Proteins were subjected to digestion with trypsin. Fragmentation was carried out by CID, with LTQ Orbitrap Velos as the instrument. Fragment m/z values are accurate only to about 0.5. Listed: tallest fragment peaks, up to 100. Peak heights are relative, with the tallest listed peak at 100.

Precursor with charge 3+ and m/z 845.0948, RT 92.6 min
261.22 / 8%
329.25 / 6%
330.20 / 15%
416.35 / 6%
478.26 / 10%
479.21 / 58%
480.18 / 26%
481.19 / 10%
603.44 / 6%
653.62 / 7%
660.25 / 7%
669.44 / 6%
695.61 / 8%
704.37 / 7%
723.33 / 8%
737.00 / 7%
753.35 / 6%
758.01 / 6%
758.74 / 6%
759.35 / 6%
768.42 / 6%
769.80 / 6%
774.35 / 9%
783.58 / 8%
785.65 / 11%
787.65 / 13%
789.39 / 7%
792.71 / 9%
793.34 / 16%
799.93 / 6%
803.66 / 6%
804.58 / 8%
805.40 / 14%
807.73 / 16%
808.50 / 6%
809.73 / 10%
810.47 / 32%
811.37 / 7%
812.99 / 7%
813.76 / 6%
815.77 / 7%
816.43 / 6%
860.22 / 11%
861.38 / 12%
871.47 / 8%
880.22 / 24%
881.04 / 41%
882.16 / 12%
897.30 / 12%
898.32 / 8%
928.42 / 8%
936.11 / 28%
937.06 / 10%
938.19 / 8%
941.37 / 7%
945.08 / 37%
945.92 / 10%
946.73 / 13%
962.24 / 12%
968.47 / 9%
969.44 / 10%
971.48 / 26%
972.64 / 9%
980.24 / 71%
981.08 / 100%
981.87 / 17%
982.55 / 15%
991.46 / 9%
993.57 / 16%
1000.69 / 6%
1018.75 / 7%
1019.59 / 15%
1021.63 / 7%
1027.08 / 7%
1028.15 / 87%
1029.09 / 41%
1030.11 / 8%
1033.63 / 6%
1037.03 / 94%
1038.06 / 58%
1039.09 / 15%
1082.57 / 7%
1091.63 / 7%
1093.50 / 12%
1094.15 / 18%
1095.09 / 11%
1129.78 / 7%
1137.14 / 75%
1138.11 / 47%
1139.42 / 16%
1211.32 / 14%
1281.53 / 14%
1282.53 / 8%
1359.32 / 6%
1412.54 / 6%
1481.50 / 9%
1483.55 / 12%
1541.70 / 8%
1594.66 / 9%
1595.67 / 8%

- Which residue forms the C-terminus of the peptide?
  K, that is, lysine.

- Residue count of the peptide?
  22 residues.

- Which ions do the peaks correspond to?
  479.21: y4, 723.33: y6 +ED, 860.22: y7 +H, 653.62: y11^2+, 787.65: y13^2+ +MH, 945.08: y16^2+ +EGE, 980.24: y17^2+ +A, 1037.03: y18^2+ +I, 1093.50: y19^2+ +I, 1137.14: y20^2+ +S, 807.73: y21^3+ +F, 261.22: b2 +IF, 774.35: b7, 1091.63: b10 +GEM, 1541.70: b14, 1028.15: b18^2+, 871.47: y15-18^2+, 936.11: y16-18^2+, 971.48: y17-18^2+, 330.20: b3-18

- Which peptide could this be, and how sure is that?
  - IFSIIAEGEMHEAIK(+4)HEDPC(cam)AK(+4) (0.99)

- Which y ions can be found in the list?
  y4, y6, y7, y11, y13, y16, y17, y18, y19, y20 and y21.